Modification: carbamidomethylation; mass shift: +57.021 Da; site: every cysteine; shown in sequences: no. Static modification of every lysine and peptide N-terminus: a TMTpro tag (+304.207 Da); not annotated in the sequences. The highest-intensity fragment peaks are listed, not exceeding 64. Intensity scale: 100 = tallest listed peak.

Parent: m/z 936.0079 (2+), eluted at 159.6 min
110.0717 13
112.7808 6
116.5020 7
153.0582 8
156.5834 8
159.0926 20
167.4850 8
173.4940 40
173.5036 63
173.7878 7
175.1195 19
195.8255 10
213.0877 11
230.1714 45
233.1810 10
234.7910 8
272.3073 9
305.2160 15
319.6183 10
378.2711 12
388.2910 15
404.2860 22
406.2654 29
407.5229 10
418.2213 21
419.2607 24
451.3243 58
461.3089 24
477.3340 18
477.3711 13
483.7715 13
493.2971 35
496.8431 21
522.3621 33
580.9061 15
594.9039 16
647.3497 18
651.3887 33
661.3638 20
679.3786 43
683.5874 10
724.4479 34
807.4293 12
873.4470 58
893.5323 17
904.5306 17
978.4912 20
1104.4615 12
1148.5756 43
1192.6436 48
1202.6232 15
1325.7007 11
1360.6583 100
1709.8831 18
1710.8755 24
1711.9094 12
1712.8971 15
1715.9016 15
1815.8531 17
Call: TSWPSDLEEAK
Estimated probability: 0.99
Other contenders: none
PTMs: only the fixed ones; Elemental formula: C71[13C]14H133N15[15N]4O27; Calculated monoisotopic mass: 1869.9969 Da; Mass error: +2.3 ppm; Matched intensity: 29%; Bond coverage: 6 of 10; Source protein: Exportin-5 (Xpo5, Q924C1); Position in protein: 735-745
Identified fragments: y1 at 451.32, y2 at 522.36, y5 at 893.53, y8 at 1192.64, b1 at 406.27, b2 at 493.30, b3 at 679.38, b6 at 978.49, b3-H2O at 661.36, a1 at 378.27, a3 at 651.39, W immonium at 159.09, tag ion at 305.22
Looks chimeric with: VGVKPVGSDPDFQPELSGAGSR (3+, m/z 936.51): y1 at 175.12, b2 at 461.31, y7 at 647.35, y9 at 873.45, y11 at 1148.58, y13 at 1360.66, y18 at 1815.85

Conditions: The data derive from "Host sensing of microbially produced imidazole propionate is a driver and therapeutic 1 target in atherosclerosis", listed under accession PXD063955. Derived from Mus musculus. enzyme=trypsin. Instrument: Orbitrap Fusion; fragmentation: HCD.